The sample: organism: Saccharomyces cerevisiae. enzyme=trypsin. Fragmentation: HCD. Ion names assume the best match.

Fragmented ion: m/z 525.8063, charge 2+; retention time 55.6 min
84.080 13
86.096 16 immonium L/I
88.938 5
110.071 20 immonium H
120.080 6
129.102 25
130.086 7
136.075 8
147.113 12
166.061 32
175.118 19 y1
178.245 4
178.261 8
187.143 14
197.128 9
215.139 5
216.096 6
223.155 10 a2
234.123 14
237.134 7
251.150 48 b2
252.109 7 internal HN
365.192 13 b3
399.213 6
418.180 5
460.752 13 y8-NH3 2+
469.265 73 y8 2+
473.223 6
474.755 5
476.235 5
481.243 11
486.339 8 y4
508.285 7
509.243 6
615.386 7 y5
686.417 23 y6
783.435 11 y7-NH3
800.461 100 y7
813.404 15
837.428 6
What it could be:
1. IHNAEVLVR, almost certain
Formula: C46H79N15O13
Error: -0.1 ppm
Neutral mass: 1049.598 Da
Order taken from the database: V6-V8